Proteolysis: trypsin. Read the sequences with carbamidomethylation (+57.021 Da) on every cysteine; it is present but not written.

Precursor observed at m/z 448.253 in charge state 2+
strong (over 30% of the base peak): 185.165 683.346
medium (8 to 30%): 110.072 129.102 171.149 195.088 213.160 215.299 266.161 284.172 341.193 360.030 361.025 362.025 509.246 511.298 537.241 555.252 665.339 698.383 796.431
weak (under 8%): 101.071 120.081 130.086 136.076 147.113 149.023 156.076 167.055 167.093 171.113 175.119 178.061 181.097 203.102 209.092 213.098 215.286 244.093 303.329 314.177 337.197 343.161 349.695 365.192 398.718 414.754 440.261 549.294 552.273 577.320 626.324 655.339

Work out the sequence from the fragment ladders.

Precursor m/z 448.253, charge 2+, neutral mass 894.491 Da.

Stepping through the y ions from the C-terminus, beginning from water plus a proton (19.018):
y1 147.113: +128.095 = K
y2 284.172: +137.059 = H
y3 341.193: +57.021 = G
y4 440.261: +99.068 = V
y5 511.298: +71.037 = A
y6 626.324: +115.026 = D
y7 683.346: +57.022 = G
y8 796.431: +113.085 = L/I
Mass difference, last y ion to MH+: 99.07 = V

Assigned peptide VIGDAVGHK, theoretical mass 894.492 Da. The masses do not tell L from I, so that choice is not read from the ladders.

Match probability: 99%
Interpreted peaks: 147.11 is y_1, 284.17 is y_2, 341.19 is y_3, 440.26 is y_4, 511.30 is y_5, 626.32 is y_6, 683.35 is y_7, 796.43 is y_8, 398.72 is y_8(2+), 213.16 is b_2, 129.10 is y_1-H2O, 130.09 is y_1-NH3, 266.16 is y_2-H2O, 665.34 is y_7-H2O, 185.17 is a_2, 167.09 is int(GH-CO), 171.11 is int(IG), 195.09 is int(GH), 244.09 is int(GDA), 343.16 is int(GDAV), 365.19 is int(AVGH), 110.07 is imm(H)